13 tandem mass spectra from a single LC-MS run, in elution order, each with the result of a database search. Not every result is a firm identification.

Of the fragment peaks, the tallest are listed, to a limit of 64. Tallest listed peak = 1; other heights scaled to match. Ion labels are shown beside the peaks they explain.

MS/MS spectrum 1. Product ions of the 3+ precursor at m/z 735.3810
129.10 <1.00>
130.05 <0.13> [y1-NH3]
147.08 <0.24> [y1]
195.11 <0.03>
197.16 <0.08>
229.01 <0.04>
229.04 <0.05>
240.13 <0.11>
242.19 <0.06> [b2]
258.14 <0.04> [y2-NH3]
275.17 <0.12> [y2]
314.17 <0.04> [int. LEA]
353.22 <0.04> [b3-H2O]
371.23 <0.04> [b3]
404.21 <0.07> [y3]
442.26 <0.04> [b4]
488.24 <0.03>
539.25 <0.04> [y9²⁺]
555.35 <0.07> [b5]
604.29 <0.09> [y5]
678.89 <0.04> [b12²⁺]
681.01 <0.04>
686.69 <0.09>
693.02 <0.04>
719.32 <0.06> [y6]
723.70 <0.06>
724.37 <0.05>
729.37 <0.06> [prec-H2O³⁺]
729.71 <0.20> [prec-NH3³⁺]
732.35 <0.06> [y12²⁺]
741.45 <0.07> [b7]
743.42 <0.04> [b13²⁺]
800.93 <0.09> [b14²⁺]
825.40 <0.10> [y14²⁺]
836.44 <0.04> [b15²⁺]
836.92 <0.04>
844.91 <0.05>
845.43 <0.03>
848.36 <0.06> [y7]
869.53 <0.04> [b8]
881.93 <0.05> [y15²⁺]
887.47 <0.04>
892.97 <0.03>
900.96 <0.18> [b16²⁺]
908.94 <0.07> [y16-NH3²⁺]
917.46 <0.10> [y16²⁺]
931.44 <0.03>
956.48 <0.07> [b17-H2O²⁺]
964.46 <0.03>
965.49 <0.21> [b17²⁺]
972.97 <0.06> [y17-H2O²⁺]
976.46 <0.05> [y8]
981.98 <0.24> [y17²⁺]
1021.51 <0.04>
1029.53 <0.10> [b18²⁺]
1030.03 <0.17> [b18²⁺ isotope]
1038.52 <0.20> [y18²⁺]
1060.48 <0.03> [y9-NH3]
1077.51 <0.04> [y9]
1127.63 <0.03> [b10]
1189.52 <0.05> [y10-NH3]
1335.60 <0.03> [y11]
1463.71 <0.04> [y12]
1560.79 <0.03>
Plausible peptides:
- KLEALSVKEETKEDAEEKQ: probable, 90%
Order not shown by the fragments: S6-V7

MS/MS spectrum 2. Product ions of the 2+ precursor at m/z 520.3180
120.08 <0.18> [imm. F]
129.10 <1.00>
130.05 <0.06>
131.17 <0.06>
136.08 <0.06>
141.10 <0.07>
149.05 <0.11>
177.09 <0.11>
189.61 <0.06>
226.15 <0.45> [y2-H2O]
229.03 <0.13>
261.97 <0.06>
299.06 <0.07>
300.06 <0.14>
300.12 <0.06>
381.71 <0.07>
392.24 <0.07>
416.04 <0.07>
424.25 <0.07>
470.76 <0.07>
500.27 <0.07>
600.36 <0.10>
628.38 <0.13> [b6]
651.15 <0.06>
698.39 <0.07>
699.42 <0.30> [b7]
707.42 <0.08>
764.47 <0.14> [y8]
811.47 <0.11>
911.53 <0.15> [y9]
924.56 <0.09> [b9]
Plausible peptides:
- KFGPVVAPKP: confident, 99%
Order not shown by the fragments: G3-V6, P8-K9

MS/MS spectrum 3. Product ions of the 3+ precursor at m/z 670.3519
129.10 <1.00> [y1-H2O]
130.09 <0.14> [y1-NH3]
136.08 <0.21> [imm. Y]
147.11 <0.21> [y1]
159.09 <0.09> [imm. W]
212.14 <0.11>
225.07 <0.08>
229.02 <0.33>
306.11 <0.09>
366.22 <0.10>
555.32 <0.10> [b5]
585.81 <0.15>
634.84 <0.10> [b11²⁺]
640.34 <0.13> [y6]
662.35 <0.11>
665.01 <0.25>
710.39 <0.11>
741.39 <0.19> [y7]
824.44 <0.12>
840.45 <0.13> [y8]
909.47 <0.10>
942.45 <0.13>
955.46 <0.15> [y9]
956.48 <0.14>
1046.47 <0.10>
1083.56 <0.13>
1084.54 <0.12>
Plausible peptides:
- KQNIAKGWQDVTATSAYK: probable, 90%
Order not shown by the fragments: K1-A5, K6-Q9, A13-Y17

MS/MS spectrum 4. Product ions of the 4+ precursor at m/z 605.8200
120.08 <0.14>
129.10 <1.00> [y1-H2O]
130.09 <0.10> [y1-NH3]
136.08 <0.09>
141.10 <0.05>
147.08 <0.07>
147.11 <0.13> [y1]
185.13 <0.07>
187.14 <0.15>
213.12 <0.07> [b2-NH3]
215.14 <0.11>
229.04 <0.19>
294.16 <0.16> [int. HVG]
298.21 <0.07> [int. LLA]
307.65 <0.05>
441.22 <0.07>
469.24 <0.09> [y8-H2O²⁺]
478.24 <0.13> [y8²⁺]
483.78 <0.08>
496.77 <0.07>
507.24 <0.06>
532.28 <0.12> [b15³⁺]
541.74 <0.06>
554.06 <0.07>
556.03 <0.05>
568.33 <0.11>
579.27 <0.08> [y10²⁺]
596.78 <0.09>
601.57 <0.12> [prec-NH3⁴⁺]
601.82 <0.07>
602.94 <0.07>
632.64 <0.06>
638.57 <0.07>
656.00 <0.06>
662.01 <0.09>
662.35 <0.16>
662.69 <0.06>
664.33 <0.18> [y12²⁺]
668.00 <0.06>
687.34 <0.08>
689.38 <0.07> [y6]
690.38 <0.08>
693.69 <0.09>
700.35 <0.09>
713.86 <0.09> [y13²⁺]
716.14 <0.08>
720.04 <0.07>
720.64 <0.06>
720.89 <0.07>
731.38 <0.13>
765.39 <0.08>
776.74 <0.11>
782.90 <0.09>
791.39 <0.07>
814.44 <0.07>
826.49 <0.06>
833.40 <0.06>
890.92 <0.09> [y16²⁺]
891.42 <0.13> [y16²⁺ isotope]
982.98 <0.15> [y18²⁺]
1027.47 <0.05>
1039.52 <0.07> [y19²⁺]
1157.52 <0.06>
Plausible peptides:
- KTLLALGC(+57.02)HVGISDEHAEDKVK: probable, 90%
Order not shown by the fragments: K1-L3, A5-L6, G7-H9, G11-I12, S13-D14, A17-V21

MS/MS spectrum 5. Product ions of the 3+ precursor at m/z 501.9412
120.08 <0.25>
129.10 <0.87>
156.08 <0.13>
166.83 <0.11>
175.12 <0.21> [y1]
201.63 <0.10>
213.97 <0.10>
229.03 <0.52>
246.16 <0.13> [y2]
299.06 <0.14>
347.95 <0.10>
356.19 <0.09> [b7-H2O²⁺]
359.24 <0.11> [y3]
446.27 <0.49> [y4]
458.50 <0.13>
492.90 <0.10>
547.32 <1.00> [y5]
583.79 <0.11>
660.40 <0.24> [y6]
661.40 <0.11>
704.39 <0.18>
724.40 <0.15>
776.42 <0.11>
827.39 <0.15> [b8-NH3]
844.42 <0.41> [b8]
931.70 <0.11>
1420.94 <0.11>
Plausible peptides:
- KSLNANTDITSLAR: probable, 90%
Order not shown by the fragments: K1-D8

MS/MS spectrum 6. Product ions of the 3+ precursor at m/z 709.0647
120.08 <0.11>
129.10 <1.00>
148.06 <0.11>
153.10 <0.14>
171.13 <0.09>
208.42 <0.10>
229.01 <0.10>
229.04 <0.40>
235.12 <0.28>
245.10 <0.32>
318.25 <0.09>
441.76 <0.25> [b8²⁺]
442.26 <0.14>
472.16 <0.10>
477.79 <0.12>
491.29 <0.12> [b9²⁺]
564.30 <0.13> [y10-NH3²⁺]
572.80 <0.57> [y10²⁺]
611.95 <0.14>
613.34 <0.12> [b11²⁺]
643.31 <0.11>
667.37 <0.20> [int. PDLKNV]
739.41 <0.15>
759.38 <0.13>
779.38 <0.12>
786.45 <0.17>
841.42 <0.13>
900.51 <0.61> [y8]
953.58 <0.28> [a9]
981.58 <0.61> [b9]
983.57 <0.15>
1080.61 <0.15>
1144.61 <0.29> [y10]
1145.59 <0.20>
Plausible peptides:
- KSRLQTAPVPM(+15.99)PDLKNVKS: possible, 60%

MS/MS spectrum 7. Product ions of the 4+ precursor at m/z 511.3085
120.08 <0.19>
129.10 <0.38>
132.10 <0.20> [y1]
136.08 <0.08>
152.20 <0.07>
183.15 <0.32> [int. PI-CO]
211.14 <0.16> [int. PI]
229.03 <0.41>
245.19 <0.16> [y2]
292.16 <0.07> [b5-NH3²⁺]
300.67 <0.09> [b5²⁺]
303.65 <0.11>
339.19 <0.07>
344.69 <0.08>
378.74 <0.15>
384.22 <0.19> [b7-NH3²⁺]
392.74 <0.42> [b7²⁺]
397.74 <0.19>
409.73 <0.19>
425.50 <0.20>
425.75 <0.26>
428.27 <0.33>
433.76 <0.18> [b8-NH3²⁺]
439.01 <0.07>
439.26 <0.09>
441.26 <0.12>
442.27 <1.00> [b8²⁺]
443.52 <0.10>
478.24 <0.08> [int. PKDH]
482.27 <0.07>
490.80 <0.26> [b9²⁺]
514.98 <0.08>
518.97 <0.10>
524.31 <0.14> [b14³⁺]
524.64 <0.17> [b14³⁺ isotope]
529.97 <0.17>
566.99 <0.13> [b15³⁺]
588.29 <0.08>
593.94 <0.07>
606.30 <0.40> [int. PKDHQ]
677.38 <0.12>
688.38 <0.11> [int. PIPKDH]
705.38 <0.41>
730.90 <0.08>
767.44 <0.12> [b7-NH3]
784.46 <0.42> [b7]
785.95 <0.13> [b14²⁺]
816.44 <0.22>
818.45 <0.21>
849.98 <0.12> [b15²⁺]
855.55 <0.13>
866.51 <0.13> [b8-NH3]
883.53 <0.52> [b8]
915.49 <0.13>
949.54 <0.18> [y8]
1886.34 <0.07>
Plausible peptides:
- KLRSDIAVPIPKDHQVLI: confident, 99%
Order not shown by the fragments: K1-D5, I6-A7, P11-H14

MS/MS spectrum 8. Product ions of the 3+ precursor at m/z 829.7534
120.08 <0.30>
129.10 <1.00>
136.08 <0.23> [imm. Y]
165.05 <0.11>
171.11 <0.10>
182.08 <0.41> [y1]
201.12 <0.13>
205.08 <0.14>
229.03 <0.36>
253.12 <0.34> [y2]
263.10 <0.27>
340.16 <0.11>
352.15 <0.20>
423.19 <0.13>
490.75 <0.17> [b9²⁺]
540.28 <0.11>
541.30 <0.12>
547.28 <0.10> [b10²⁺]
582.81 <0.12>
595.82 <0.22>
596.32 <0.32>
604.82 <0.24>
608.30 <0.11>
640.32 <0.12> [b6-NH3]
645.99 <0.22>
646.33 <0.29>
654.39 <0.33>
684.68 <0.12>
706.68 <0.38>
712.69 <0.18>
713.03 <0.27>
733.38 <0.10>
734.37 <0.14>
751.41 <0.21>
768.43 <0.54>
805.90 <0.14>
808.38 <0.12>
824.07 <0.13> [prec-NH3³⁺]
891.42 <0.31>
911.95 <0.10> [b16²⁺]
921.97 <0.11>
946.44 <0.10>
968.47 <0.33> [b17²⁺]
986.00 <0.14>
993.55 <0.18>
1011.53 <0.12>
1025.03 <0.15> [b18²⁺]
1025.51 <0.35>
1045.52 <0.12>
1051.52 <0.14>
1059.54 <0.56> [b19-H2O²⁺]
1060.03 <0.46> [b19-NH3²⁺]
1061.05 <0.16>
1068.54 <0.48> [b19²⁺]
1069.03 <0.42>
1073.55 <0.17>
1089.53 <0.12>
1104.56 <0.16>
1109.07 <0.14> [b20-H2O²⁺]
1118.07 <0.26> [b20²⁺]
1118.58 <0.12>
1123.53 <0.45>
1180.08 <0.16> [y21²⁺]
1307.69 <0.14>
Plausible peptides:
- KAVTEQGHELSNEERNLLSVAY: probable, 90%
Order not shown by the fragments: A2-E9, S11-N16
Another precursor seems to contribute: KNQVALNPQNTVFDA, 2+, precursor 829.93. Ions: 205.08 (y2); 352.15 (y3); 768.43 (b7); 891.42 (y8); 993.55 (b9)

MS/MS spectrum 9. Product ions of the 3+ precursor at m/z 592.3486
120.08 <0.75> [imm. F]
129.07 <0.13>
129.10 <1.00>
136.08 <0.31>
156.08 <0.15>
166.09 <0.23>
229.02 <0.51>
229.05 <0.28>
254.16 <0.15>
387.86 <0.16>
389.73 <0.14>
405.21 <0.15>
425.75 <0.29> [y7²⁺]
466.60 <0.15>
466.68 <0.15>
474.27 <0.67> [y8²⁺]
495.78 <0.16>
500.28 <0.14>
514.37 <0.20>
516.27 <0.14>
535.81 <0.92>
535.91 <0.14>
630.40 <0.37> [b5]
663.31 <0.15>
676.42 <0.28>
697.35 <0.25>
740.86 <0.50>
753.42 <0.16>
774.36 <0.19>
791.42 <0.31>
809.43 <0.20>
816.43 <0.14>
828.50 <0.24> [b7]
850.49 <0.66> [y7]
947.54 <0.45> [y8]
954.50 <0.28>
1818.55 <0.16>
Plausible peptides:
- KLFQLPTPPLSRHQL: possible, 60%

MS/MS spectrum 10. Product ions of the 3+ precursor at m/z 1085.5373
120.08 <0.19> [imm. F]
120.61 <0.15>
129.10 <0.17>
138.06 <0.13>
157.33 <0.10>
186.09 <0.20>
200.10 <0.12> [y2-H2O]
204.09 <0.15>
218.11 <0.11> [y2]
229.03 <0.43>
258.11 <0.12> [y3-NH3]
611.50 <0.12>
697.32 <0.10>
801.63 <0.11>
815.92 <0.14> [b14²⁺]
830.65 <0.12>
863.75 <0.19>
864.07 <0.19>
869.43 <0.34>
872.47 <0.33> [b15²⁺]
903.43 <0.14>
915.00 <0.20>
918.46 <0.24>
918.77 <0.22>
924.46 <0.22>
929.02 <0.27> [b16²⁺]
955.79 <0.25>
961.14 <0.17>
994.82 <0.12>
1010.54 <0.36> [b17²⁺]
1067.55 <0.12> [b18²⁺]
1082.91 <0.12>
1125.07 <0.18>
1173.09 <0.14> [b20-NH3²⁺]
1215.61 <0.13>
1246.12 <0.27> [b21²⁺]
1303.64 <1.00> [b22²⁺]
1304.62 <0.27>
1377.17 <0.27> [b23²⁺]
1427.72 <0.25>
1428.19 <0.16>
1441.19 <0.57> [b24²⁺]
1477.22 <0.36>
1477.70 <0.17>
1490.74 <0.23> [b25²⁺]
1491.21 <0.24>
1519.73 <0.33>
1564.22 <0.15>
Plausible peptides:
- KGIC(+57.02)FIRTSRPENAIIYNNNEDFQVGQA: probable, 90%
Order not shown by the fragments: K1-A14, N19-E21, Q27-A28

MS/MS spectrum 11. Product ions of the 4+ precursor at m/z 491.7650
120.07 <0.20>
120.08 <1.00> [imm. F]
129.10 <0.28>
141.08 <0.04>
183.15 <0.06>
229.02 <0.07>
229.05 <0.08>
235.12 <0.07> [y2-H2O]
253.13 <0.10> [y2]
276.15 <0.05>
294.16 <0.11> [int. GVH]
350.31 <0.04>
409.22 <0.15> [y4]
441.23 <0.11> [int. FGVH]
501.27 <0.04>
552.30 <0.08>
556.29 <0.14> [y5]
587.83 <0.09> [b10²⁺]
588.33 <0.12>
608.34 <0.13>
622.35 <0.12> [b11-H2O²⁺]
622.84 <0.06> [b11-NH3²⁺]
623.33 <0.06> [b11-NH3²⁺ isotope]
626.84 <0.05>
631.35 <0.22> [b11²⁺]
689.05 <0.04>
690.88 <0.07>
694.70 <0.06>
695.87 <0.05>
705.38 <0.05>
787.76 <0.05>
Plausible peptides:
- KLKDLSRFDASFFGVHP: probable, 90%
Order not shown by the fragments: K1-A10, G14-V15, H16-P17

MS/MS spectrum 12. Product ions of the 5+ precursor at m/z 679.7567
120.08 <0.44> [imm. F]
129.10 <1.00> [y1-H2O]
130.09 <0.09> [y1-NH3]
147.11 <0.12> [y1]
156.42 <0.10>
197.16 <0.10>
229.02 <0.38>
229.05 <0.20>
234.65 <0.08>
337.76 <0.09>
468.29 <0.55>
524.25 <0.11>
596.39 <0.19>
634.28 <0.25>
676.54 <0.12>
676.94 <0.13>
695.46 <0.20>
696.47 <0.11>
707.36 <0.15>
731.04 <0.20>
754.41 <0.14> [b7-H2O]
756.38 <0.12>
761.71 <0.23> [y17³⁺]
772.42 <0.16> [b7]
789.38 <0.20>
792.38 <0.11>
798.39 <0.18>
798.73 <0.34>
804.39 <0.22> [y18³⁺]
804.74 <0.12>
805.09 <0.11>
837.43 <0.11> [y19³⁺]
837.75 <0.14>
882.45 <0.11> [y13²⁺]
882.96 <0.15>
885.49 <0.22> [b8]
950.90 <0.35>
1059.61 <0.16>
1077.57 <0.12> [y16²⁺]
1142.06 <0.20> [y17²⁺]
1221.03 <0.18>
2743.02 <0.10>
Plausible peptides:
- KILSNESLVQENLYFQRC(+57.02)LDWNRDILK: probable, 90%
Order not shown by the fragments: K1-S7, N12-Y14, F15-L26

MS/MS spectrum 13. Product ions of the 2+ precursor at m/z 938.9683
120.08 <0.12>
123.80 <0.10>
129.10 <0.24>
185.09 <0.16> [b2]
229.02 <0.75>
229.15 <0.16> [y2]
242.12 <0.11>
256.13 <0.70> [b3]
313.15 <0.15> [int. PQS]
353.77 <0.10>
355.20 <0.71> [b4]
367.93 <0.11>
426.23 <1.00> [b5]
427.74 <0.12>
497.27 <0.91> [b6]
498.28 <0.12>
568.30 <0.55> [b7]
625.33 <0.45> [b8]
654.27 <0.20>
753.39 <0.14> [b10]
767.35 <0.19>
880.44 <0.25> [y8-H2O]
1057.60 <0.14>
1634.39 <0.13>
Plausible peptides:
- (+42.01)-AAAVAAAGAGEPQSPDELLP: probable, 90%
Order not shown by the fragments: A1-A2, A9-G10, E11-L18, L19-P20

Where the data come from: Source organism: Homo sapiens. Recorded for this sample: material: frontal cortex; clinical group: Alzheimer's disease. Peptides were generated by digestion with Lys-N. Mass spectrometer: Orbitrap Eclipse. Fragmentation method: HCD.